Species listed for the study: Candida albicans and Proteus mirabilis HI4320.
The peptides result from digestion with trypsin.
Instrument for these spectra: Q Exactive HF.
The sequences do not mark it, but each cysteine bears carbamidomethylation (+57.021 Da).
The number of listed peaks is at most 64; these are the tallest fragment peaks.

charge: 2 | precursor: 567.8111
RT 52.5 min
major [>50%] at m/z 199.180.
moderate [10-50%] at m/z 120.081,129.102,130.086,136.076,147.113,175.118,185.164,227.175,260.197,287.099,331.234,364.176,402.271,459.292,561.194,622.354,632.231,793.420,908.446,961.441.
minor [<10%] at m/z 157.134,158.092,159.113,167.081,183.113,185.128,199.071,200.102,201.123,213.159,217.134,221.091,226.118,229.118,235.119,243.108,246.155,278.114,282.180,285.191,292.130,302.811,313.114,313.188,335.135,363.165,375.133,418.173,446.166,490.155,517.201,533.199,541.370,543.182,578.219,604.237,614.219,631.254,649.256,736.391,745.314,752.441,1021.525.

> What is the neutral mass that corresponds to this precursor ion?
Result 1133.608 Da; calc: (m/z − 1.00728) × 2.

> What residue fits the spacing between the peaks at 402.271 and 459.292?
Gap 57.021: glycine (G), residue mass 57.021.

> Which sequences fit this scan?
LLDGNYGAAIK [0.99]

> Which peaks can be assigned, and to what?
129.10 = y1-H2O; 130.09 = y1-NH3; 136.08 = imm(Y); 147.11 = y1; 157.13 = AI-CO internal; 185.13 = AI internal; 199.18 = a2; 200.10 = GAA internal; 201.12 = LD-CO internal; 221.09 = YG internal; 227.18 = b2; 229.12 = LD internal; 260.20 = y2; 278.11 = NY internal; 287.10 = DGN internal; 292.13 = YGA internal; 313.19 = GAAI internal; 331.23 = y3; 335.14 = GNY internal; 363.17 = YGAA internal; 402.27 = y4; 459.29 = y5; 622.35 = y6; 736.39 = y7; 793.42 = y8; 908.45 = y9; 1021.53 = y10